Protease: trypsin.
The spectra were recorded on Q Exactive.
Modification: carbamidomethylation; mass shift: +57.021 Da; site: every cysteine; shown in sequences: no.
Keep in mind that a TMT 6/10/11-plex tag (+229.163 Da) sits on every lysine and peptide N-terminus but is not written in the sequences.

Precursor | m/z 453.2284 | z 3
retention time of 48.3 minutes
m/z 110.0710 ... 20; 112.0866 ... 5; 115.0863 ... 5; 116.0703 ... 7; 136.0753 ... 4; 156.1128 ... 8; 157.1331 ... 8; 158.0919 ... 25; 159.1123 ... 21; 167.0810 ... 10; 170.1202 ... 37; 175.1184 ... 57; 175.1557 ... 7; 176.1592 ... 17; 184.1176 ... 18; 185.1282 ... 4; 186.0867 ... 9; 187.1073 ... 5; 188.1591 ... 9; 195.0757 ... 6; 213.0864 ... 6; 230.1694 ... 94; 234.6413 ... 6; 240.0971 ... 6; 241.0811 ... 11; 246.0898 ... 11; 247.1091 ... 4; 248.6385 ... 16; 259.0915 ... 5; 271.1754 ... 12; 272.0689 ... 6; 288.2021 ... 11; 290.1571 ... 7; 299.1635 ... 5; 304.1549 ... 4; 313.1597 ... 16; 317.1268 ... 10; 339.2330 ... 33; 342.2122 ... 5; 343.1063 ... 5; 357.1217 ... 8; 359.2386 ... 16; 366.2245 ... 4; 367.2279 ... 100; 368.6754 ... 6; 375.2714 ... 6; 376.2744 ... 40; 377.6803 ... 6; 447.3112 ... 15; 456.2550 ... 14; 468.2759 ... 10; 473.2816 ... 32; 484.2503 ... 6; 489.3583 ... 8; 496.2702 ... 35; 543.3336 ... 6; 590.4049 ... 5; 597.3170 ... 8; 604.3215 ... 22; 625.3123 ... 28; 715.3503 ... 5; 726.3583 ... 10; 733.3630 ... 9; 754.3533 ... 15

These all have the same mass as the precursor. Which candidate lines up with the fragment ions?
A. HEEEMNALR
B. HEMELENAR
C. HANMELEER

HEEEMNALR (A).

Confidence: firm, 99%
Peaks accounted for: {"367.23": "b1", "230.17": "cleaved tag", "175.12": "y1", "496.27": "b2", "339.23": "a1", "473.28": "y4", "625.31": "b3", "158.09": "y1-NH3", "604.32": "y5", "110.07": "immonium H", "184.12": "b1++", "313.16": "b3++", "248.64": "b2++", "359.24": "y3", "754.35": "b4", "456.26": "y4-NH3", "271.18": "y2-NH3", "241.08": "int(EE-H2O)", "288.20": "y2", "246.09": "int(MN)", "468.28": "a2", "726.36": "a4", "317.13": "int(MNA)", "733.36": "y6", "186.09": "int(NA)", "597.32": "a3", "157.13": "int(AL-CO)", "377.68": "b4++", "368.68": "b4-H2O++", "112.09": "immonium R-NH3", "259.09": "int(EE)", "342.21": "y3-NH3", "715.35": "y6-H2O", "185.13": "int(AL)", "304.15": "b3-H2O++"}